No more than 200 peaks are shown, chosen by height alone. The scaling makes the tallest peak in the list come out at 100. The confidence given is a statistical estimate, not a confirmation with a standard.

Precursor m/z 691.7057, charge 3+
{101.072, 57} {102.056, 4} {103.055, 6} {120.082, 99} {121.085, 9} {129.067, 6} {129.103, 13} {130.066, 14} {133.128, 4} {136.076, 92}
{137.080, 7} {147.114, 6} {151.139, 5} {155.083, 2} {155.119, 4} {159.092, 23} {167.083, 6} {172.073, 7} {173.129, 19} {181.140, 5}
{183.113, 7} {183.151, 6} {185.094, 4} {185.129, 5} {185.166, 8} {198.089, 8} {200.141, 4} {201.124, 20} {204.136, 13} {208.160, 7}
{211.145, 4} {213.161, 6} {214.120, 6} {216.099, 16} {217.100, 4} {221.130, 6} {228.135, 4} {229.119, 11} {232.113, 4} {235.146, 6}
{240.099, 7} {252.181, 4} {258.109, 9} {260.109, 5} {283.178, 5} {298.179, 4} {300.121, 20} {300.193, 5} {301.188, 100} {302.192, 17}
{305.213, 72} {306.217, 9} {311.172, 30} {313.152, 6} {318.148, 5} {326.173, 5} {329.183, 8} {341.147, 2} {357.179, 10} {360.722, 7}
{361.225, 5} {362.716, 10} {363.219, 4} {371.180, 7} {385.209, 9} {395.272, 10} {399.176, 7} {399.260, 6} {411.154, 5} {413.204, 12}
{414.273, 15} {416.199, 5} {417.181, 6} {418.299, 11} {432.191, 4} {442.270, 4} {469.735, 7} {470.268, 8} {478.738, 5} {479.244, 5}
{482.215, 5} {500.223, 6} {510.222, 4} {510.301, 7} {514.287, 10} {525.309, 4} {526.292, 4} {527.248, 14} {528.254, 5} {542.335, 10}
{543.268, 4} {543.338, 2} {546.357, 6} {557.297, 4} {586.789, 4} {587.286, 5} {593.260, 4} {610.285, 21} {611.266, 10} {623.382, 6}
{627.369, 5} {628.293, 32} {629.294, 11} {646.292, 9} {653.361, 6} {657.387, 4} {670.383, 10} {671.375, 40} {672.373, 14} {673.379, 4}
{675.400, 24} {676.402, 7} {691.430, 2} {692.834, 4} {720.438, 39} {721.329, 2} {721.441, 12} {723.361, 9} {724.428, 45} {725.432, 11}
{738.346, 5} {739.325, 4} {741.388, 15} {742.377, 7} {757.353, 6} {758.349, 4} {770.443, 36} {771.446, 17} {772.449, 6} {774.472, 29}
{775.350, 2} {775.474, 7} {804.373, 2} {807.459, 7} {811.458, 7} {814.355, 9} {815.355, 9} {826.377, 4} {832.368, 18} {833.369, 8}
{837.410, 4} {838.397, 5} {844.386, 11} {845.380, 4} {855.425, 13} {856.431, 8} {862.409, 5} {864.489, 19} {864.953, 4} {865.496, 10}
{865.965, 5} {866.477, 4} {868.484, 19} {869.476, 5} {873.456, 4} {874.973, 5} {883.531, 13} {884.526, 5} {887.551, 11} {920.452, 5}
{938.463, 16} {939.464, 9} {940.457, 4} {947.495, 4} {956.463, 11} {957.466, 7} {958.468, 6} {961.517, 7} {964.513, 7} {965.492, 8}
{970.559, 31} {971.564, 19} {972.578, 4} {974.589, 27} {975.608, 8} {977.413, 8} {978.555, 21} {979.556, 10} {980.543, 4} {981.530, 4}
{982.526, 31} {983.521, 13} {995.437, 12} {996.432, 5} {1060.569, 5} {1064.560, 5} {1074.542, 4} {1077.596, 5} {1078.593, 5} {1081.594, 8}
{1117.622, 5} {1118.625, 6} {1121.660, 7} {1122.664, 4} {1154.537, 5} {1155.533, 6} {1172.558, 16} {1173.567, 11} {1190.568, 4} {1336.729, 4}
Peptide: ISQPSDINTFSLVEQLPGK, probability 99%
Mods: none; Intensity explained: 42%; Protein match: Phosphatidylinositol 4-phosphate 3-kinase C2 domain-containing subunit beta (PIK3C2B, O00750); Location: 183-201; Taxon: Homo sapiens; Neutral mass: 2072.095 Da; Order not shown by the fragments: I1-S2, P4-D6
Peak identities: 101.072 [immonium Q]; 102.056 [immonium E]; 120.082 [immonium F]; 121.085 [immonium F M+1]; 129.103 [y1-H2O]; 147.114 [y1]; 173.129 [a2]; 183.113 [b2-H2O]; 201.124 [b2]; 204.136 [y2]; 283.178 [y3-H2O]; 300.121 [internal-PSD]; 300.193 [internal-SLV]; 301.188 [y3]; 302.192 [y3 M+1]; 311.172 [b3-H2O]; 313.152 [internal-SQP]; 329.183 [b3]; 357.179 [internal-VEQ]; 413.204 [internal-PSDI]; 414.273 [y4]; 442.270 [y8^2]; 525.309 [y5-NH3]; 527.248 [internal-PSDIN]; 528.254 [internal-PSDIN M+1]; 542.335 [y5]; 543.338 [y5 M+1]; 610.285 [b6-H2O]; 611.266 [b6-NH3]; 628.293 [b6]; 629.294 [b6 M+1]; 653.361 [y6-H2O]; 671.375 [y6]; 672.373 [y6 M+1]; 673.379 [y6 M+2]; 741.388 [b7]; 770.443 [y7]; 771.446 [y7 M+1]; 772.449 [y7 M+2]; 837.410 [b8-H2O]; 838.397 [b8-NH3]; 855.425 [b8]; 856.431 [b8 M+1]; 883.531 [y8]; 938.463 [b9-H2O]; 939.464 [b9-H2O M+1]; 956.463 [b9]; 957.466 [b9 M+1]; 958.468 [b9 M+2]; 970.559 [y9]; 971.564 [y9 M+1]; 1117.622 [y10]; 1118.625 [y10 M+1]; 1172.558 [b11-H2O]; 1173.567 [b11-H2O M+1]; 1190.568 [b11]

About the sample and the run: Sample organism: Homo sapiens. Experimental condition: extract: whole proteome; method: triplex SILAC (light/medium/heavy), basic reversed-phase fractionation, Q Exactive; silac mix: light DMSO, medium lenalidomide 1 uM, heavy lenalidomide 10 uM; fraction: 14. The proteins were cleaved with trypsin. Dissociation method: HCD.